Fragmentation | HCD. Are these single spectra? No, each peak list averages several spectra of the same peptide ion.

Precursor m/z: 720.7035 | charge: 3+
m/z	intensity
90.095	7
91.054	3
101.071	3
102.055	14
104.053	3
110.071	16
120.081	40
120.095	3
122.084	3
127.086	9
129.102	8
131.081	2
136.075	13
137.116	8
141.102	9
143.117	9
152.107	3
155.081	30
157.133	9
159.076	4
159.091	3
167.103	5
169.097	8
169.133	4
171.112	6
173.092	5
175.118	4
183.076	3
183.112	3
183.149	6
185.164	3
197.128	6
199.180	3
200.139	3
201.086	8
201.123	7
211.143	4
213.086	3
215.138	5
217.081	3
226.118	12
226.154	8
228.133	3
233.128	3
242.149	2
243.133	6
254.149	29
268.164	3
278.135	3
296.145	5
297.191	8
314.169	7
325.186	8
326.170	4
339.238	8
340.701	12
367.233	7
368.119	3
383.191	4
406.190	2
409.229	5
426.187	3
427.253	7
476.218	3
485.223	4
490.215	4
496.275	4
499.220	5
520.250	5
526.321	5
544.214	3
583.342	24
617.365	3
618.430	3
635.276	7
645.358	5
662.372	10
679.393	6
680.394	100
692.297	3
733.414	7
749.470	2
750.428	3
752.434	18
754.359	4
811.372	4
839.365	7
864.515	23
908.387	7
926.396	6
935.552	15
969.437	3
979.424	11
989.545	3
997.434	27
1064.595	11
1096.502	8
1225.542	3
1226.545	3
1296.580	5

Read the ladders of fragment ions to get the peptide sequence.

Precursor m/z 720.7035, charge 3+, neutral mass 2159.089 Da.

y ladder (C-terminus first), start = water + proton (19.018):
y? 314.169: +295.151 = a gap, left open
y? 427.253: +113.084 = L/I
y? 526.321: +99.068 = V
y? 583.342: +57.021 = G
y? 680.394: +97.052 = P
y? 864.515: +184.121 = a gap that could be A + L/I
y? 935.552: +71.037 = A
y? 1064.595: +129.043 = E
Step from the last y ion to MH+: 1095.50 = a gap, left open

Stepping through the b ions from the N-terminus, beginning from a proton (1.007):
b2 155.081: +154.074 = a gap that could be G + P
b3 268.164: +113.083 = L/I
b4 383.191: +115.027 = D
b5 520.250: +137.059 = H
b6 635.276: +115.026 = D
b7 692.297: +57.021 = G
b8 839.365: +147.068 = F
b9 926.396: +87.031 = S
b10 997.434: +71.038 = A
b11 1096.502: +99.068 = V
b12 1225.542: +129.040 = E
b13 1296.580: +71.038 = A

Sequence with mass gaps: <gap 154.074>LDHDGFSAVEA<gap 184.121>PGVL<gap 295.151>. Mass does not tell L from I, so L stands for either.

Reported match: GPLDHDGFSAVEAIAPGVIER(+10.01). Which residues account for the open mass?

GP accounts for the 154.074 gap (calc. 154.074).
IA accounts for the 184.121 gap (calc. 184.121).
ER(+10.01) accounts for the 295.151 gap (calc. 295.152).
Total: 2159.089 Da calculated, 2159.089 Da from the precursor.

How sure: secure, 99%
Fragment matches: [(680.394, "y(6)"), (120.081, "imm. F"), (155.081, "b(2)"), (254.149, "internal PGV"), (997.434, "b(10)"), (583.342, "y(5)"), (864.515, "y(8)"), (110.071, "imm. H"), (935.552, "y(9)"), (102.055, "imm. E"), (340.701, "y(6)^2+"), (226.118, "internal APG"), (979.424, "b(10)-18"), (1064.595, "y(10)"), (141.102, "internal AP-28"), (127.086, "a(2)"), (143.117, "internal AV-28"), (325.186, "internal APGV"), (201.086, "internal EA"), (1096.502, "b(11)"), (169.097, "internal AP"), (314.169, "y(2)"), (427.253, "y(3)"), (908.387, "b(9)-18"), (733.414, "y(7)-18"), (839.365, "b(8)"), (635.276, "b(6)"), (367.233, "internal PGVI"), (926.396, "b(9)"), (243.133, "internal IE"), (171.112, "internal AV"), (183.149, "internal PL-28"), (520.250, "b(5)"), (173.092, "internal EA-28"), (215.138, "internal IE-28"), (526.321, "y(4)"), (1296.580, "b(13)"), (499.220, "b(10)^2+"), (383.191, "b(4)"), (326.170, "internal PLD"), (490.215, "b(10)-18^2+"), (496.275, "internal PGVIE"), (211.143, "internal PL"), (811.372, "a(8)"), (159.076, "internal SA"), (268.164, "b(3)"), (969.437, "a(10)"), (368.119, "internal DHD"), (1226.545, "b(12) iso1"), (1225.542, "b(12)"), (692.297, "b(7)"), (183.076, "internal EA-18"), (131.081, "internal SA-28")]